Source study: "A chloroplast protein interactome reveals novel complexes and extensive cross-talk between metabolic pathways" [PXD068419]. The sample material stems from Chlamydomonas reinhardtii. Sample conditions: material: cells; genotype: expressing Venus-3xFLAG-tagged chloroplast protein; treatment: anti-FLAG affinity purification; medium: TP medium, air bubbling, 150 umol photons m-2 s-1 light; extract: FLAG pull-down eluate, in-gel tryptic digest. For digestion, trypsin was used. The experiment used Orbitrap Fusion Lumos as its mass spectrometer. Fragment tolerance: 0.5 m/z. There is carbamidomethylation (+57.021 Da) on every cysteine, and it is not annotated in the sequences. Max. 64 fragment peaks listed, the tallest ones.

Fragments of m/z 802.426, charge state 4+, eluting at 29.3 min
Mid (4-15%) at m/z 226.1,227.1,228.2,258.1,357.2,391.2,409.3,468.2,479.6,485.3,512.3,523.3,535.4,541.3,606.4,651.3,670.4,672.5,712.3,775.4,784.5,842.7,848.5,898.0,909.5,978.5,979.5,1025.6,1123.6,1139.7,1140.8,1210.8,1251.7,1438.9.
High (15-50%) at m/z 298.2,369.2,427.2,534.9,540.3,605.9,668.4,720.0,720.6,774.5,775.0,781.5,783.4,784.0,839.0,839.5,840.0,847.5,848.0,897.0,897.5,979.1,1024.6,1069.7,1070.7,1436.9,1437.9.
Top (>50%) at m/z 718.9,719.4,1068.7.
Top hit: SGGPQIQIQDVQYVQEPEAAPEAVKQRLK (prob. 0.99)
Theoretical neutral mass: 3205.6731 Da
Explained intensity: 54%
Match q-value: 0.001
Order taken from the database: S1-Q5, V14-Q15, P21-E22, A23-V24, K25-K29
Fragment assignments:
- b_5-H2O+, 409.3
- b_5+, 427.2
- a_6+, 512.3
- b_6-NH3+, 523.3
- y_9++, 534.9
- b_6+, 540.3
- b_6+ isotope, 541.3
- y_11++, 605.9
- b_7-NH3+, 651.3
- b_7+, 668.4
- y_12++, 670.4
- y_5+, 672.5
- y_13++, 718.9
- y_14-H2O++, 774.5
- b_8+, 781.5
- y_14++, 783.4
- y_7+, 842.7
- y_15++ or y_22+++, 847.5
- y_16++, 897.0
- b_9+, 909.5
- y_17++, 978.5
- b_10+, 1024.6
- b_10+ isotope, 1025.6
- y_9+, 1068.7
- y_9+ isotope, 1069.7
- b_11+, 1123.6
- y_10+, 1139.7
- y_10+ isotope, 1140.8
- y_11+, 1210.8
- b_12+, 1251.7
- y_13+, 1436.9
- y_13+ isotope, 1437.9